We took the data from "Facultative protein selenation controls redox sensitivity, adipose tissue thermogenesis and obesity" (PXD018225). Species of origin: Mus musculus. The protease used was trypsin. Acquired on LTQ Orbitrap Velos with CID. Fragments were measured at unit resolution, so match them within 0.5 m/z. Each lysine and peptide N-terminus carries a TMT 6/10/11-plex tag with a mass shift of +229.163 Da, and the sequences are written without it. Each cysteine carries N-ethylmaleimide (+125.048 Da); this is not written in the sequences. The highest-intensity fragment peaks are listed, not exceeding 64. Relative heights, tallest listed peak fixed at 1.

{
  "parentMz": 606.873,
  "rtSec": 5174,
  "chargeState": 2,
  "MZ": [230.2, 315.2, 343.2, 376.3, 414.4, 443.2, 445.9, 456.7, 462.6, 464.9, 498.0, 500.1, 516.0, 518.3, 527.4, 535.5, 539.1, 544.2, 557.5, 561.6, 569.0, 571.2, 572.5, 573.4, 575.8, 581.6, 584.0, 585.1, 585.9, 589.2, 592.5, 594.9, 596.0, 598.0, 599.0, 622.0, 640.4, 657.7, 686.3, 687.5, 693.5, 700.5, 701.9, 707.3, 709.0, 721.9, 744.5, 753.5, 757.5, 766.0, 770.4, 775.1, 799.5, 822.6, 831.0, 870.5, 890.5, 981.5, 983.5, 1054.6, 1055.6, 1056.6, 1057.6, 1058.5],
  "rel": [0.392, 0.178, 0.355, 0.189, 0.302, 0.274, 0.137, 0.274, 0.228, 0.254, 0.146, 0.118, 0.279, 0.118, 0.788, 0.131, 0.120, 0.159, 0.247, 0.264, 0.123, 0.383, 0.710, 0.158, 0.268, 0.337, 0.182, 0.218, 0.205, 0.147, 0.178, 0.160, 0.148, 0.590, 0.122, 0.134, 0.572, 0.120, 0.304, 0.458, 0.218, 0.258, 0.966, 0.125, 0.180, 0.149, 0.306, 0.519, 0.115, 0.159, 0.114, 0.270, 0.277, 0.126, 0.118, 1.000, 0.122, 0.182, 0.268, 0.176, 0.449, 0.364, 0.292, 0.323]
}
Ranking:
  IAILLCGR (99%)
Calculated mass: 1211.7263 Da | Matched intensity: 29% | Bonds covered: 6 of 7 | Protein: Serine/threonine-protein kinase MRCK beta (Cdc42bpb, Q7TT50) | Position in protein: 1293-1300 | Residues whose order the peaks leave open: G7-R8
Fragment assignments: 686.3 = y5, 799.5 = y6, 870.5 = y7, 343.2 = b1, 414.4 = b2, 527.4 = b3, 640.4 = b4, 753.5 = b5, 981.5 = b6, 315.2 = a1, 598.0 = precursor-H2O++